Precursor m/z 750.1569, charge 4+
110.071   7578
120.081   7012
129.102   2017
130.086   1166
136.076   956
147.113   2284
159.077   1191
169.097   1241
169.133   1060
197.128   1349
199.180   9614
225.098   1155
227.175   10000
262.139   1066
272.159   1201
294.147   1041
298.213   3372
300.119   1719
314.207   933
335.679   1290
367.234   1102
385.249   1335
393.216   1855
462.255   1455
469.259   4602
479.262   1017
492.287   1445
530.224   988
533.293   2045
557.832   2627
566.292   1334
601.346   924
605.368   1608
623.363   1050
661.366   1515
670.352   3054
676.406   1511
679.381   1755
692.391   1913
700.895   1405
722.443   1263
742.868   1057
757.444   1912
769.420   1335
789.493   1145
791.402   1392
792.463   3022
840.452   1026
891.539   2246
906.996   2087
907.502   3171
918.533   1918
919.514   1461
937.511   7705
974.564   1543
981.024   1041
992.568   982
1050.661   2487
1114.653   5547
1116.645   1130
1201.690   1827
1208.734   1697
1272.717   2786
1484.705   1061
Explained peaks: imm. H (110.071), imm. F (120.081), y1-H2O (129.102), y1-NH3 (130.086), y1 (147.113), internal AS (159.077), internal PA (169.097), internal SH (225.098), a2 (227.175), y2 (262.139), internal LAS (272.159), internal PSD (300.119), a3 (314.207), y6^2+ (335.679), y4 (462.255), y9^2+ (469.259), b4 (479.262), y5 (533.293), b5 (566.292), b12-H2O^2+ (623.363), b6-H2O (661.366), y6 (670.352), b6 (679.381), b13^2+ (700.895), y14^2+ (742.868), b14^2+ (757.444), y7 (769.420), b7 (792.463), y8 (840.452), b8 (891.539), b17^2+ (906.996), b17^2+ isotope (907.502), y9 (937.511), b9-H2O (974.564), b9 (992.568)
Likeliest peptide: [+27.9949]-LLSHSLLVTLASHLPSDFTPAVHASLDK
Match probability: 0.45
Alternative assignments: LLS[+27.9949]HSLLVTLASHLPSDFTPAVHASLDK (prob. 0.30); LLSHS[+27.9949]LLVTLASHLPSDFTPAVHASLDK (prob. 0.15)
Organism: Bos taurus

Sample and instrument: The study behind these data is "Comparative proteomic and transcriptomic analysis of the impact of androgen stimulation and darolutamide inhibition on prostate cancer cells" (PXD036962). Source species: Homo sapiens. Sample conditions: strain: VCaP; material: prostate cancer cell line. Protease used: trypsin. Measured on Q Exactive Plus (HCD).